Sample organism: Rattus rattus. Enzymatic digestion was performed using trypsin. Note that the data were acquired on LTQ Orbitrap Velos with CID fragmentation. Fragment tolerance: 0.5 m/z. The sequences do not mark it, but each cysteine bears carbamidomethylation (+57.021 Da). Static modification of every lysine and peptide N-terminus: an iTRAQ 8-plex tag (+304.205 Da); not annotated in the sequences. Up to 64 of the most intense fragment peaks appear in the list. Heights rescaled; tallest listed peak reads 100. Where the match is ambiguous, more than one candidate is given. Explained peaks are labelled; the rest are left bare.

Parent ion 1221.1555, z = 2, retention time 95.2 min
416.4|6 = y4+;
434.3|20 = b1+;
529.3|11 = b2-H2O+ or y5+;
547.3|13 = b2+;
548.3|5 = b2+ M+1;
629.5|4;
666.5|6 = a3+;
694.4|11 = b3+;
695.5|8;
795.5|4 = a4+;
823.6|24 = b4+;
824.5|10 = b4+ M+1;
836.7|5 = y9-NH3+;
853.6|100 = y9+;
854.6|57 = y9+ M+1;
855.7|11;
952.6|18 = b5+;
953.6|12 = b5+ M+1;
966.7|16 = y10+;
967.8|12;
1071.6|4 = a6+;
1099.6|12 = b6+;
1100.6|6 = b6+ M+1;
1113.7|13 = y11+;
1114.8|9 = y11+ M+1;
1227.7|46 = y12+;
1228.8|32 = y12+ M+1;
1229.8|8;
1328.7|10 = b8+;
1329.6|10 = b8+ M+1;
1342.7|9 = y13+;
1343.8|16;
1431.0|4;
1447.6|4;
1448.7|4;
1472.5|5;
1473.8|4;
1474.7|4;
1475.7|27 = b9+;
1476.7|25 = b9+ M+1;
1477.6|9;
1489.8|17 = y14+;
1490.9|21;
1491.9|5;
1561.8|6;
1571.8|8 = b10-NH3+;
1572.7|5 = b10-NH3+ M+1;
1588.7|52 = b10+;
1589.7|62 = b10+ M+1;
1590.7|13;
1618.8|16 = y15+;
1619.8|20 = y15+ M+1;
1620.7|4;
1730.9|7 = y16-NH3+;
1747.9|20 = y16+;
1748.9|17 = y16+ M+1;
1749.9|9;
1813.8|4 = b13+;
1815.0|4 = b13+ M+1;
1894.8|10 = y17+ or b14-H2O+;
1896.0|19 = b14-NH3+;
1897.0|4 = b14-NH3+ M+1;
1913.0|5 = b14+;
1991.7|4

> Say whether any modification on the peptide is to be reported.
No reportable modification.

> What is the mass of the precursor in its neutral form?
2440.296 Da, calculated as (m/z − 1.00728) × 2.

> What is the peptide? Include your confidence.
1) ELFEEFDNFLPGAVIGIAR (prob. 99%)

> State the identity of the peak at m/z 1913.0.
Ion: b14+. m/z: 1913.0. Corresponds to the first 14 residues (ELFEEFDNFLPGAV), charge 1+.

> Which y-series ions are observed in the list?
y4, y9, y10, y11, y12, y13, y14, y15 and y16.

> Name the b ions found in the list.
b1, b2, b3, b4, b5, b6, b8, b9, b10, b13 and b14.